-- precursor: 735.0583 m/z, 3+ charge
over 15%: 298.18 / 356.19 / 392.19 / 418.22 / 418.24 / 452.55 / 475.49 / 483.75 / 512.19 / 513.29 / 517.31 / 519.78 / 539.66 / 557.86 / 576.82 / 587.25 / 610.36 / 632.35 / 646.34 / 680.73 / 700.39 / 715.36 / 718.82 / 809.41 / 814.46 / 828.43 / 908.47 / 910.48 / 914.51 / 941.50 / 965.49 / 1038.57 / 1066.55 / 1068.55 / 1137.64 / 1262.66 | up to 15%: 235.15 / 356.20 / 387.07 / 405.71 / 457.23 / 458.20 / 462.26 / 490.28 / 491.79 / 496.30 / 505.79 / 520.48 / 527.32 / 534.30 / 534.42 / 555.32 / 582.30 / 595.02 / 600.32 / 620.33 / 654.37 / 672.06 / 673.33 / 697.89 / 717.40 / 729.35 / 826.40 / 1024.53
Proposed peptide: LKDGWVELPVTGVYEVVDGK (prob. 99%)
Modified residues: none | Formula: C102H159N23O31 | Theoretical neutral mass: 2202.1572 Da | Precursor mass error: -1.9 ppm | Share of listed intensity explained: 49% | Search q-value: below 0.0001 | Order not shown by the fragments: L1-W5, V6-E7, V17-K20
Assigned peaks: 418.24 -> y4 | 517.31 -> y5 | 646.34 -> y6 | 809.41 -> y7 | 908.47 -> y8 | 965.49 -> y9 | 1066.55 -> y10 | 1262.66 -> y12 | 600.32 -> b5 | 828.43 -> b7 | 941.50 -> b8 | 1038.57 -> b9 | 519.78 -> b9++ | 1137.64 -> b10 | 697.89 -> b13++ | 582.30 -> b5-H2O | 405.71 -> b7-H2O++ | 462.26 -> b8-H2O++ | 298.18 -> PVT internal | 392.19 -> VYE internal | 458.20 -> DGWV internal

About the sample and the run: Species: Caulobacter vibrioides NA1000. Sample conditions: strain: NA1000; material: whole cells. Protease for the digest: trypsin. Instrument = timsTOF Pro.